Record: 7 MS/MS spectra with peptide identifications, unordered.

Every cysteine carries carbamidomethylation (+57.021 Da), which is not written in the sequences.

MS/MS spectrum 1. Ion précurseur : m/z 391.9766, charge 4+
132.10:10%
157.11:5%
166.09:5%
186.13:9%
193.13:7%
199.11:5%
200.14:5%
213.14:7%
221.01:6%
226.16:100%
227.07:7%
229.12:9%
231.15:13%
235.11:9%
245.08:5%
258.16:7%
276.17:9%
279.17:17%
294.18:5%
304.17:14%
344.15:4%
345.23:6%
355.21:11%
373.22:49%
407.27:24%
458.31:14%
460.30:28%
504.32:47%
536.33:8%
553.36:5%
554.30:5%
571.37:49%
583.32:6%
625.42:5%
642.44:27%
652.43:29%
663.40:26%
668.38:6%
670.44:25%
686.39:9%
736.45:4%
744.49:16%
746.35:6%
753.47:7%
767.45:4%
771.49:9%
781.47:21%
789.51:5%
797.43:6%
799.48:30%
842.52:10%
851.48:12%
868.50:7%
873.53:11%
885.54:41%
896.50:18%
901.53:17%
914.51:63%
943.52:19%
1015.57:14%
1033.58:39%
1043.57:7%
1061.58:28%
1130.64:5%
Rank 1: RTGKKVEDFPKFL (prob. 99%)
Modifications: none | Mass error: -0.0 ppm | From protein: Elongation factor 1-alpha (eef-1A.1, P53013) | Observed mass: 1563.877 Da
Peak labels:
132.10:10% y1
157.11:5% none
166.09:5% none
186.13:9% none
193.13:7% none
199.11:5% none
200.14:5% none
213.14:7% b4-H2O^2
221.01:6% none
226.16:100% none
227.07:7% none
229.12:9% none
231.15:13% none
235.11:9% none
245.08:5% none
258.16:7% b2
276.17:9% none
279.17:17% y2
294.18:5% none
304.17:14% none
344.15:4% int(VED)
345.23:6% none
355.21:11% none
373.22:49% int(FPK)
407.27:24% y3
458.31:14% none
460.30:28% none
504.32:47% y4
536.33:8% none
553.36:5% b5-H2O
554.30:5% none
571.37:49% b5
583.32:6% none
625.42:5% none
642.44:27% a6
652.43:29% b6-H2O
663.40:26% none
668.38:6% none
670.44:25% b6
686.39:9% none
736.45:4% none
744.49:16% none
746.35:6% none
753.47:7% none
767.45:4% none
771.49:9% a7
781.47:21% b7-H2O
789.51:5% none
797.43:6% none
799.48:30% b7
842.52:10% none
851.48:12% none
868.50:7% none
873.53:11% none
885.54:41% none
896.50:18% b8-H2O
901.53:17% none
914.51:63% b8
943.52:19% none
1015.57:14% none
1033.58:39% a9
1043.57:7% b9-H2O
1061.58:28% b9
1130.64:5% none

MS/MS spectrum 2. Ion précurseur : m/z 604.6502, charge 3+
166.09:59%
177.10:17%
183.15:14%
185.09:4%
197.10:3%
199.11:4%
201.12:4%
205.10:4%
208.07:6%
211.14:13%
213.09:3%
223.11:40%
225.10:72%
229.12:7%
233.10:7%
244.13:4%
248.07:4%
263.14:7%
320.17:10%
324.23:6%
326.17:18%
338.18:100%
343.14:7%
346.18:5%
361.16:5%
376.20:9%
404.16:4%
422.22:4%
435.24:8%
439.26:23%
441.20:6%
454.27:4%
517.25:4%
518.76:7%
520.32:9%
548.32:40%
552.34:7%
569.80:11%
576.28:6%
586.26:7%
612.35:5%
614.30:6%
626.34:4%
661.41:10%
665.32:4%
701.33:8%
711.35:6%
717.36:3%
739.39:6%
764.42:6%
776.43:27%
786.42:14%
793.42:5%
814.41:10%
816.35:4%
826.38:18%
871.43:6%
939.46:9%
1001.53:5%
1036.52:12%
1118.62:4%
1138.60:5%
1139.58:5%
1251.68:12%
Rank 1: SHLPLIDPLDKCSIGF (prob. 99%)
Modifications: only the fixed ones | Mass error: +0.0 ppm | From protein: Aminomethyltransferase (gcst-1, Q22968) | Observed mass: 1810.929 Da
Peak labels:
166.09:59% y1
177.10:17% none
183.15:14% int(LP-CO)
185.09:4% int(DP-CO)
197.10:3% a2
199.11:4% none
201.12:4% int(SI)
205.10:4% none
208.07:6% none
211.14:13% int(LP)
213.09:3% int(DP)
223.11:40% y2
225.10:72% b2
229.12:7% int(ID)
233.10:7% none
244.13:4% int(DK)
248.07:4% int(CS)
263.14:7% none
320.17:10% b3-H2O
324.23:6% int(LPL)
326.17:18% int(IDP)
338.18:100% b3
343.14:7% int(CSI-H2O)
346.18:5% none
361.16:5% int(CSI)
376.20:9% none
404.16:4% int(DKC)
422.22:4% none
435.24:8% b4
439.26:23% int(PLID)
441.20:6% int(DPLD)
454.27:4% int(PLDK)
517.25:4% int(LDKC)
518.76:7% y9^2
520.32:9% a5
548.32:40% b5
552.34:7% none
569.80:11% none
576.28:6% none
586.26:7% none
612.35:5% none
614.30:6% int(PLDKC)
626.34:4% none
661.41:10% b6
665.32:4% none
701.33:8% int(PLDKCS)
711.35:6% y6
717.36:3% none
739.39:6% none
764.42:6% none
776.43:27% b7
786.42:14% b14-H2O^2
793.42:5% none
814.41:10% none
816.35:4% none
826.38:18% y7
871.43:6% none
939.46:9% y8
1001.53:5% none
1036.52:12% y9
1118.62:4% none
1138.60:5% none
1139.58:5% none
1251.68:12% none

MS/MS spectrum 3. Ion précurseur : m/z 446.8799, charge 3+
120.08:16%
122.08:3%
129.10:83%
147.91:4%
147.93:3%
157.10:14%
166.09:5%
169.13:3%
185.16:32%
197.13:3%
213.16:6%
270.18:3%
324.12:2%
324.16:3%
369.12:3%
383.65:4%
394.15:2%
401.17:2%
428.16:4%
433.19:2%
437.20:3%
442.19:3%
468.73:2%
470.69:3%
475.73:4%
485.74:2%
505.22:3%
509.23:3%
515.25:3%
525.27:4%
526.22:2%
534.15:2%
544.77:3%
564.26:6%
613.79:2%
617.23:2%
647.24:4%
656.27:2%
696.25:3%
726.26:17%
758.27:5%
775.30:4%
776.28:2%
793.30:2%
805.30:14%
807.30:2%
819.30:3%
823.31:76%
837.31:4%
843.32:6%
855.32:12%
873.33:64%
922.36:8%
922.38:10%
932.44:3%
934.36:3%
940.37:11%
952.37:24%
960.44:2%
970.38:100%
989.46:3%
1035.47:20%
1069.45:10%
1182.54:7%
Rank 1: GVLVPPELEGSGF with a calcium ion in place of two protons (+37.947 Da); the site is not settled (prob. 90%)
From protein: Very long-chain specific acyl-CoA dehydrogenase, mitochondrial (acdh-12, Q19057) | Observed mass: 1337.618 Da
Peak labels:
120.08:16% immonium F
122.08:3% none
129.10:83% a2
147.91:4% none
147.93:3% none
157.10:14% b2
166.09:5% y1
169.13:3% int(VP-CO)
185.16:32% int(VL-CO)
197.13:3% int(VP)
213.16:6% int(VL)
270.18:3% b3
324.12:2% none
324.16:3% int(PPE)
369.12:3% none
383.65:4% none
394.15:2% none
401.17:2% none
428.16:4% none
433.19:2% none
437.20:3% none
442.19:3% none
468.73:2% none
470.69:3% none
475.73:4% none
485.74:2% none
505.22:3% none
509.23:3% none
515.25:3% none
525.27:4% none
526.22:2% none
534.15:2% y5
544.77:3% none
564.26:6% none
613.79:2% none
617.23:2% none
647.24:4% y6
656.27:2% none
696.25:3% none
726.26:17% none
758.27:5% y7-H2O
775.30:4% none
776.28:2% y7
793.30:2% none
805.30:14% none
807.30:2% none
819.30:3% none
823.31:76% none
837.31:4% none
843.32:6% none
855.32:12% y8-H2O
873.33:64% y8
922.36:8% none
922.38:10% none
932.44:3% none
934.36:3% none
940.37:11% none
952.37:24% y9-H2O
960.44:2% none
970.38:100% y9
989.46:3% none
1035.47:20% none
1069.45:10% y10
1182.54:7% y11

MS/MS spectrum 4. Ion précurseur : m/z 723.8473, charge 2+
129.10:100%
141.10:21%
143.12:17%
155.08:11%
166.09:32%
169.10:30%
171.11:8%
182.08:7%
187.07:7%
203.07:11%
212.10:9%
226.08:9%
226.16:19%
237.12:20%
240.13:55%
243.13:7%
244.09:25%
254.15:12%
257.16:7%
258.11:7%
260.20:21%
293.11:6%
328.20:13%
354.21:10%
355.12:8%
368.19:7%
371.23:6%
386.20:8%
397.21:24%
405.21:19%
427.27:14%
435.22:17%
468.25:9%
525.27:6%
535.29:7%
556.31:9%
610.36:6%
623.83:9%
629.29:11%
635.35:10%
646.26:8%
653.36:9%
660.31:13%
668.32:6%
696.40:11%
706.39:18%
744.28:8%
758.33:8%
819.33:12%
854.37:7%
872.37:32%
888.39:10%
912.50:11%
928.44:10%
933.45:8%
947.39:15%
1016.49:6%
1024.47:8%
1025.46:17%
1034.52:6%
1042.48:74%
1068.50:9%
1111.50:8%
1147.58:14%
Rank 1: AVKQEGGEENPAAF (prob. 99%)
Modifications: none | Mass error: +0.9 ppm | From protein: SAP domain-containing ribonucleoprotein (ccar-1, A0A0S4XR43) | Observed mass: 1445.680 Da
Peak labels:
129.10:100% none
141.10:21% none
143.12:17% a2
155.08:11% none
166.09:32% y1
169.10:30% none
171.11:8% b2
182.08:7% none
187.07:7% none
203.07:11% none
212.10:9% none
226.08:9% int(EGG-H2O)
226.16:19% none
237.12:20% y2
240.13:55% int(PAA)
243.13:7% none
244.09:25% int(EGG)
254.15:12% none
257.16:7% none
258.11:7% none
260.20:21% none
293.11:6% none
328.20:13% none
354.21:10% none
355.12:8% none
368.19:7% int(KQE-H2O)
371.23:6% none
386.20:8% int(KQE)
397.21:24% none
405.21:19% y4
427.27:14% b4
435.22:17% none
468.25:9% none
525.27:6% none
535.29:7% none
556.31:9% b5
610.36:6% none
623.83:9% none
629.29:11% none
635.35:10% none
646.26:8% none
653.36:9% none
660.31:13% none
668.32:6% none
696.40:11% none
706.39:18% none
744.28:8% none
758.33:8% none
819.33:12% none
854.37:7% none
872.37:32% none
888.39:10% none
912.50:11% none
928.44:10% b9
933.45:8% none
947.39:15% none
1016.49:6% none
1024.47:8% b10-H2O
1025.46:17% b10-NH3
1034.52:6% none
1042.48:74% b10
1068.50:9% none
1111.50:8% none
1147.58:14% none

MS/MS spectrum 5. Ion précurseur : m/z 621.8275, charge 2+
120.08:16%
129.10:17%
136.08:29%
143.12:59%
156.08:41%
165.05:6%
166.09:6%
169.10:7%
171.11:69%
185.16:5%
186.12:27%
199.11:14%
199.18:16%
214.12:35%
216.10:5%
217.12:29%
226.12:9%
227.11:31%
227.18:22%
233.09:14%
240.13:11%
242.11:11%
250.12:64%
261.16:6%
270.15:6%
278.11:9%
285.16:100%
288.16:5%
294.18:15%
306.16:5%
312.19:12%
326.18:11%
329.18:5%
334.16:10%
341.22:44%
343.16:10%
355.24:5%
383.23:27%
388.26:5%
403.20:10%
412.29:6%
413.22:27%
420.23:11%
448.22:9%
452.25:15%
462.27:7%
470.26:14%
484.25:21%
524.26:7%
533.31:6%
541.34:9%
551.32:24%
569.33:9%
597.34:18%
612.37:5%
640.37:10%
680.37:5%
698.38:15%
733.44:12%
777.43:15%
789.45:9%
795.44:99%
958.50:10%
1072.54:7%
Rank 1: AVNYPTLASVAH (prob. 99%)
Modifications: none | Mass error: +0.0 ppm | From protein: Large ribosomal subunit protein uL10 (rplp-0, Q93572) | Observed mass: 1241.640 Da
Peak labels:
120.08:16% none
129.10:17% none
136.08:29% immonium Y
143.12:59% a2
156.08:41% y1
165.05:6% none
166.09:6% none
169.10:7% none
171.11:69% b2
185.16:5% none
186.12:27% int(VN-CO)
199.11:14% int(PT)
199.18:16% none
214.12:35% int(VN)
216.10:5% none
217.12:29% none
226.12:9% none
227.11:31% y2
227.18:22% none
233.09:14% none
240.13:11% none
242.11:11% none
250.12:64% int(NY-CO)
261.16:6% none
270.15:6% none
278.11:9% int(NY)
285.16:100% b3
288.16:5% none
294.18:15% int(PTL-H2O)
306.16:5% none
312.19:12% int(PTL)
326.18:11% y3
329.18:5% int(ASVA)
334.16:10% none
341.22:44% none
343.16:10% none
355.24:5% none
383.23:27% int(PTLA)
388.26:5% none
403.20:10% none
412.29:6% none
413.22:27% y4
420.23:11% a4
448.22:9% b4
452.25:15% none
462.27:7% none
470.26:14% int(PTLAS)
484.25:21% y5
524.26:7% none
533.31:6% none
541.34:9% none
551.32:24% none
569.33:9% int(PTLASV)
597.34:18% y6
612.37:5% none
640.37:10% none
680.37:5% y7-H2O
698.38:15% y7
733.44:12% none
777.43:15% y8-H2O
789.45:9% none
795.44:99% y8
958.50:10% y9
1072.54:7% y10

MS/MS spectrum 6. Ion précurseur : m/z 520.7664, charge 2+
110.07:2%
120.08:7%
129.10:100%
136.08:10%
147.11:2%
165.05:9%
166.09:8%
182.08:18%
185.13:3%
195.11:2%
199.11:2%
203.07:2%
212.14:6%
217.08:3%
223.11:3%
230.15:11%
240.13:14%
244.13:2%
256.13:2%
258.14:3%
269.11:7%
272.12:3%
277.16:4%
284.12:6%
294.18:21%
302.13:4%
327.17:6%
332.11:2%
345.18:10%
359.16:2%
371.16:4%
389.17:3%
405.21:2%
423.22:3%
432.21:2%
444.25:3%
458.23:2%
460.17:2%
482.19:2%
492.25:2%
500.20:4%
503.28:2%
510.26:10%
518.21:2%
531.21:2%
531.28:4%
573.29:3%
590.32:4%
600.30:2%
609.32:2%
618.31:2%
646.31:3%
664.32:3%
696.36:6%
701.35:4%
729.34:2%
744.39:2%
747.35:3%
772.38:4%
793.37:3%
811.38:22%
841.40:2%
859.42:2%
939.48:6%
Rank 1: TKDSVSEKF (prob. 99%)
Modifications: none | Mass error: -0.3 ppm | From protein: Nucleolar protein dao-5 (dao-5, Q9XVS4) | Observed mass: 1039.518 Da
Peak labels:
110.07:2% none
120.08:7% immonium F
129.10:100% none
136.08:10% none
147.11:2% none
165.05:9% none
166.09:8% y1
182.08:18% none
185.13:3% none
195.11:2% none
199.11:2% none
203.07:2% none
212.14:6% b2-H2O
217.08:3% none
223.11:3% none
230.15:11% b2
240.13:14% none
244.13:2% none
256.13:2% none
258.14:3% none
269.11:7% none
272.12:3% none
277.16:4% y2-NH3
284.12:6% int(DSV-H2O)
294.18:21% y2
302.13:4% int(DSV)
327.17:6% b3-H2O
332.11:2% none
345.18:10% b3
359.16:2% none
371.16:4% none
389.17:3% int(DSVS)
405.21:2% y3-H2O
423.22:3% y3
432.21:2% b4
444.25:3% int(VSEK)
458.23:2% none
460.17:2% none
482.19:2% none
492.25:2% y4-H2O
500.20:4% none
503.28:2% a5
510.26:10% y4
518.21:2% none
531.21:2% none
531.28:4% b5
573.29:3% none
590.32:4% a6
600.30:2% b6-H2O
609.32:2% y5
618.31:2% b6
646.31:3% none
664.32:3% none
696.36:6% y6
701.35:4% none
729.34:2% b7-H2O
744.39:2% none
747.35:3% b7
772.38:4% none
793.37:3% y7-H2O
811.38:22% y7
841.40:2% none
859.42:2% none
939.48:6% y8

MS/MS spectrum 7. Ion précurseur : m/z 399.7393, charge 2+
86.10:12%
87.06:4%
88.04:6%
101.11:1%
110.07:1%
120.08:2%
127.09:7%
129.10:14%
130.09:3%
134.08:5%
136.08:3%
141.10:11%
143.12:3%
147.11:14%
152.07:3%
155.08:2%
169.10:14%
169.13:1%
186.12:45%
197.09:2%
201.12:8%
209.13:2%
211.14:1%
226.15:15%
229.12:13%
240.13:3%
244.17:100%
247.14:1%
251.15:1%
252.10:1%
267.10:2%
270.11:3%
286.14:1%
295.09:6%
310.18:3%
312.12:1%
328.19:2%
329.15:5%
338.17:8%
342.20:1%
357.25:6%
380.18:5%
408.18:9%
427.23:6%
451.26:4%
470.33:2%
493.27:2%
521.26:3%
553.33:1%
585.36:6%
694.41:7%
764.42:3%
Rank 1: NVDLIPK (prob. 98%)
Modifications: none | Mass error: -0.8 ppm | From protein: Rab GDP dissociation inhibitor (gdi-1, Q2V4S2) | Observed mass: 797.464 Da
Peak labels:
86.10:12% immonium L/I
87.06:4% a1
88.04:6% immonium D
101.11:1% immonium K
110.07:1% none
120.08:2% none
127.09:7% none
129.10:14% y1-H2O
130.09:3% y1-NH3
134.08:5% none
136.08:3% none
141.10:11% none
143.12:3% none
147.11:14% y1
152.07:3% none
155.08:2% none
169.10:14% none
169.13:1% none
186.12:45% a2
197.09:2% b2-NH3
201.12:8% int(DL-CO)
209.13:2% none
211.14:1% int(IP)
226.15:15% y2-H2O
229.12:13% int(DL)
240.13:3% none
244.17:100% y2
247.14:1% none
251.15:1% none
252.10:1% none
267.10:2% none
270.11:3% none
286.14:1% none
295.09:6% none
310.18:3% none
312.12:1% b3-NH3
328.19:2% int(VDL)
329.15:5% b3
338.17:8% none
342.20:1% int(DLI)
357.25:6% y3
380.18:5% none
408.18:9% none
427.23:6% none
451.26:4% none
470.33:2% y4
493.27:2% none
521.26:3% none
553.33:1% none
585.36:6% y5
694.41:7% none
764.42:3% none

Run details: Origin (species): Caenorhabditis elegans. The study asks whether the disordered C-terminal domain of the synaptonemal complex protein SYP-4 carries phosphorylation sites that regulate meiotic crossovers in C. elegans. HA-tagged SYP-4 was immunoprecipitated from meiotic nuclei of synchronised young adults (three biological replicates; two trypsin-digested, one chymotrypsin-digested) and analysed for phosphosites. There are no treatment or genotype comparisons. Protein cleavage by chymotrypsin.